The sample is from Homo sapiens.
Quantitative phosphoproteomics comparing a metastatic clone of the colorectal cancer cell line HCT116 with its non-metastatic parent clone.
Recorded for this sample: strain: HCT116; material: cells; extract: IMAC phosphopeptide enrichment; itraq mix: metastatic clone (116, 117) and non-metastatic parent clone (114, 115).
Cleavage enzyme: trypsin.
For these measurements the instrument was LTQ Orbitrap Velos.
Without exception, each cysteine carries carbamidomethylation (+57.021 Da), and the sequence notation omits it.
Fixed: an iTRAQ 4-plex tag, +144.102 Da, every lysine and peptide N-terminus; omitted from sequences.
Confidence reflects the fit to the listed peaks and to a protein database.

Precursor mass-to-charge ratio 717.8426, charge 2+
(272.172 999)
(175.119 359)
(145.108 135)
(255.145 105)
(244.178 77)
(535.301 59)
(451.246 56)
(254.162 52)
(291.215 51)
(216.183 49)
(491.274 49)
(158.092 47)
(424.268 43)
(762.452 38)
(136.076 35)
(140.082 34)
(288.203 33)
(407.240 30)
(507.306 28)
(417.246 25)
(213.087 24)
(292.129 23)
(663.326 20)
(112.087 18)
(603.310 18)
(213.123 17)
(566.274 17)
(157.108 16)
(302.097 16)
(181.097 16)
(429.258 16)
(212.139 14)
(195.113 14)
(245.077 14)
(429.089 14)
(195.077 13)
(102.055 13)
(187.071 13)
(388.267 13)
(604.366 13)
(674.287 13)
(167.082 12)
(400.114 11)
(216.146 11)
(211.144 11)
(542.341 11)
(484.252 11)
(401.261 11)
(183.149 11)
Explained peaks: 175.12 = y1, 272.17 = y2, 484.25 = y4, 244.18 = b1, 407.24 = b2, 535.30 = b3, 157.11 = y1-H2O, 158.09 = y1-NH3, 254.16 = y2-H2O, 255.15 = y2-NH3, 216.18 = a1, 507.31 = a3, 213.09 = int DP, 292.13 = int YQ, 112.09 = immonium R-NH3, 136.08 = immonium Y, 145.11 = cleaved tag
Peptide call: VYQWDDPDPR
Estimated confidence: secure
Modified residues: only the fixed ones | Formula: C62[13C]3H91N16[15N]O20 | Theoretical neutral mass: 1433.6697 Da | Cleavages seen: 6 of 9 | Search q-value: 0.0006 | Taxon: Homo sapiens | Neutral mass: 1433.671 Da